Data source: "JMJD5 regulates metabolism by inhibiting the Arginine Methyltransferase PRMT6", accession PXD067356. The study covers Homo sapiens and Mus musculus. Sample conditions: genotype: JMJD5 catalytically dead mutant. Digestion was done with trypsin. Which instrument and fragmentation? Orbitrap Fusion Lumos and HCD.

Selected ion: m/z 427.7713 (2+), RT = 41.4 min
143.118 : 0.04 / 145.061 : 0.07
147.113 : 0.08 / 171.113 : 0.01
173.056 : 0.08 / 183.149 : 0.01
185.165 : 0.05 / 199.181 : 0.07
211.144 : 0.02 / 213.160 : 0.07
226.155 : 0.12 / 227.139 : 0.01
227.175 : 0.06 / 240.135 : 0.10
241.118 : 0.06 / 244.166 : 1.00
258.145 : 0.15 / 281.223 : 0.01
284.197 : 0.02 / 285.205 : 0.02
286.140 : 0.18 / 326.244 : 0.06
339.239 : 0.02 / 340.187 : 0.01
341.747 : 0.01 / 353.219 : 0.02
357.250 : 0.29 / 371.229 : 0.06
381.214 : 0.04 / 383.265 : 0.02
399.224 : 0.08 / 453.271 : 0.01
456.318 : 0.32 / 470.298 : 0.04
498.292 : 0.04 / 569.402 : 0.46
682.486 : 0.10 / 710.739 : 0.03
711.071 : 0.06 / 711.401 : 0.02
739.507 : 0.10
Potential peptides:
  N(deam)GLLVLPK | 99%
Molecular formula: C40H71N9O11
Error: +0.9 ppm
Matched intensity: 92%
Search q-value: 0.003
Protein: Fanconi anemia group J protein (BRIP1, Q9BX63)
Location: 568-575
Protein's organism: Homo sapiens
Neutral mass: 853.528 Da
Residues the ladder does not order: none
Peak annotations:
143.118 internal-GL-CO
145.061 a2
147.113 y1
171.113 internal-GL
173.056 b2
183.149 internal-LP-CO
185.165 internal-LV-CO
199.181 internal-LL-CO
211.144 internal-LP
213.160 internal-LV
226.155 y2-H2O
227.139 y2-NH3
227.175 internal-LL
244.166 y2
258.145 a3
284.197 internal-GLL
285.205 y5++
286.140 b3
326.244 internal-LLV
339.239 y3-H2O
341.747 y6++
357.250 y3
371.229 a4
381.214 b4-H2O
383.265 internal-GLLV
399.224 b4
456.318 y4
470.298 a5
498.292 b5
569.402 y5
682.486 y6
739.507 y7